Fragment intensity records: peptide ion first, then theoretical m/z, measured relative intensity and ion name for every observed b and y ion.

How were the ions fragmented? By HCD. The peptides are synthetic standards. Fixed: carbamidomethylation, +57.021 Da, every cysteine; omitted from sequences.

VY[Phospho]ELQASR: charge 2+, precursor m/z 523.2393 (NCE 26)
175.1190;8.0 y1
262.1510;18.0 y2
333.1881;50.0 y3
343.1053;78.0 b2
461.2467;56.0 y4
472.1479;65.0 b3
574.3307;49.0 y5
585.2320;22.0 b4
703.3734;100.0 y6
713.2906;8.0 b5
784.3277;4.0 b6
946.4030;70.0 y7

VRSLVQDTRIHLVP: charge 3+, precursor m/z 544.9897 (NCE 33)
116.0706;41.0 y1
215.1390;6.0 y2
456.2929;1.0 b4
528.3015;4.0 b9^2
555.3613;1.0 b5
584.8435;11.0 b10^2
645.8801;2.0 y11^2
653.3729;100.0 b11^2
709.9150;50.0 b12^2
759.4492;33.0 b13^2
798.4468;13.0 b7

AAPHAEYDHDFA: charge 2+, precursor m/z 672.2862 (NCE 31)
143.0815;10.0 b2
237.1234;7.0 y2
377.1932;11.0 b4
448.2303;7.0 b5
552.7227;42.0 y9^2
554.2281;52.0 b10^2
601.2491;100.0 y10^2
627.7623;8.0 b11^2
636.7676;13.0 y11^2
767.2995;10.0 y6
855.3632;10.0 b8
896.3421;11.0 y7
967.3792;32.0 y8
1104.4381;12.0 y9

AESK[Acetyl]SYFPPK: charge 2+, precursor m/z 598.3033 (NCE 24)
147.1128;6.0 y1
201.0870;32.0 b2
244.1656;17.0 y2
288.1190;5.0 b3
341.2183;100.0 y3
454.7475;3.0 y7^2
458.2245;4.0 b4
488.2867;11.0 y4
498.2635;45.0 y8^2
545.2566;3.0 b5
562.7848;5.0 y9^2
651.3501;9.0 y5
708.3199;5.0 b6
738.3821;41.0 y6
855.3883;13.0 b7
908.4876;13.0 y7
952.4411;3.0 b8
995.5197;63.0 y8
1049.4939;2.0 b9
1124.5623;2.0 y9

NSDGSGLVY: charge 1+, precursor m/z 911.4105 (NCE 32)
182.0812;9.1 y1
202.0822;94.8 b2
281.1496;41.6 y2
317.1092;63.6 b3
374.1306;36.4 b4
461.1627;23.4 b5
518.1841;72.7 b6
631.2682;100.0 b7
730.3366;20.8 b8

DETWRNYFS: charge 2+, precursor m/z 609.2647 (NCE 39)
106.0499;42.8 y1
245.0768;95.2 b2
253.1183;40.5 y2
346.1245;16.7 b3
483.2092;6.0 b7^2
686.3256;27.4 y5
688.3049;40.5 b5
802.3478;100.0 b6
872.4050;34.5 y6
965.4112;39.3 b7
973.4526;46.4 y7

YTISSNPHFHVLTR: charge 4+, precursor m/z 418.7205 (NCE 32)
175.1190;14.0 y1
265.1183;12.0 b2
276.1666;12.0 y2
313.1927;5.0 y5^2
336.1909;5.0 y8^3
386.7269;7.0 y6^2
389.2507;28.0 y3
455.2563;45.0 y7^2
488.3191;22.0 y4
503.7827;100.0 y8^2
560.8041;8.0 y9^2
604.3202;19.0 y10^2
625.3780;51.0 y5
642.3120;4.0 b11^2
647.8362;87.0 y11^2
704.3782;3.0 y12^2
772.4464;68.0 y6
909.5054;17.0 y7
1006.5581;23.0 y8